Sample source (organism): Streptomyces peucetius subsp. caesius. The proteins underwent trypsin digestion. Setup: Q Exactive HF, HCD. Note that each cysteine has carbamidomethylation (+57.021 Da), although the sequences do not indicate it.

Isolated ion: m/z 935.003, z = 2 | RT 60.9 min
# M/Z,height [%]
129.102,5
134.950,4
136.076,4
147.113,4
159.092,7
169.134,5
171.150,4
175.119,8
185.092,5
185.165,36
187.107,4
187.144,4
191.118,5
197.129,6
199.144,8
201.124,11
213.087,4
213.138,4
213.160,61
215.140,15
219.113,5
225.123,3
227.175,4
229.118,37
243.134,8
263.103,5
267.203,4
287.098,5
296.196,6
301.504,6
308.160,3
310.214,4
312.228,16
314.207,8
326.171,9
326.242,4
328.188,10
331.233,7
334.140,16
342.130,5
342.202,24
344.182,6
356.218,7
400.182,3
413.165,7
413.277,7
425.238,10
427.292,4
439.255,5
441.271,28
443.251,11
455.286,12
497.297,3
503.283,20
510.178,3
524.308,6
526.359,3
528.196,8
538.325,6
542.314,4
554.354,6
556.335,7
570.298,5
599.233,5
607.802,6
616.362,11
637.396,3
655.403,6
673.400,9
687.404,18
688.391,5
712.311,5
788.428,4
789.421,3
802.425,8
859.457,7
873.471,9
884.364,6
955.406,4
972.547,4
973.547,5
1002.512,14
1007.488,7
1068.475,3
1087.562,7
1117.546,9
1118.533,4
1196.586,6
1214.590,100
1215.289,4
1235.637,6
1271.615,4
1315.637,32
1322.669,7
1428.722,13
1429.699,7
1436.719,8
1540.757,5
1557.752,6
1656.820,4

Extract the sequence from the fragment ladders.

The neutral mass calculated from the precursor m/z 935.003 and charge 2+ is 1867.991 Da.

With water plus a proton (19.018) as the starting point, the y ladder from the C-terminus reads:
y1 147.113: +128.095 = K
y3 331.233: +184.120 = a gap (could be A + L/I, in either order)
y5 503.283: +172.050 = a gap (could be D + G, in either order)
y6 616.362: +113.079 = L/I
y7 687.404: +71.042 = A
y8 802.425: +115.021 = D
y9 873.471: +71.046 = A
y10 1002.512: +129.041 = E
y11 1117.546: +115.034 = D
y12 1214.590: +97.044 = P
y13 1315.637: +101.047 = T
y14 1428.722: +113.085 = L/I
y15 1557.752: +129.030 = E
y16 1656.820: +99.068 = V
What remains between the final y ion and the whole peptide (MH+)? 212.18 = residues not identified by this step

b series (read from the N-terminus; start 1.007, a proton):
b2 213.160: +212.153 = a gap (could be L/I + V, in either order)
b3 312.228: +99.068 = V
b4 441.271: +129.043 = E
b5 554.354: +113.083 = L/I
b6 655.403: +101.049 = T

Putting the steps together: <gap 212.153>VELTPDEADAL<gap 172.050><gap 184.120>K. This is not a full sequence. L stands for leucine or isoleucine, which have the same mass.

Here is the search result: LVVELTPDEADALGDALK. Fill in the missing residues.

- LV: calculated 212.152, observed 212.153
- GD: calculated 172.048, observed 172.050
- AL: calculated 184.121, observed 184.120
The peptide's calculated mass is 1867.978 Da.

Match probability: 99%
Fragment annotation:
129.10 y1-18
147.11 y1
171.15 VV-28 internal
185.09 PD-28 internal
185.17 a2
187.14 LT-28 internal
197.13 LT-18 internal
199.14 VV internal
201.12 VE-28 internal
213.09 PD internal
213.16 b2
215.14 LT internal
225.12 EL-18 internal
229.12 VE internal
243.13 EL internal
312.23 b3
314.21 y3-17
326.17 ELT-18 internal
328.19 VVE internal
331.23 y3
342.13 PDE internal
342.20 VEL internal
344.18 ELT internal
413.17 PDEA internal
413.28 a4
441.27 b4
443.25 VELT internal
503.28 y5
526.36 a5
528.20 PDEAD internal
554.35 b5
599.23 PDEADA internal
607.80 y12^2+
616.36 y6
637.40 b6-18
655.40 b6
687.40 y7
802.43 y8
873.47 y9
1002.51 y10
1117.55 y11
1196.59 y12-18
1214.59 y12
1315.64 y13
1428.72 y14
1557.75 y15
1656.82 y16
Looks chimeric with: AFDVNSFDLADGNLTIR, charge 2, m/z 934.47; its peaks: y1 175.12, b2 219.11, b3 334.14, y6 673.40, y7 788.43, y9 972.55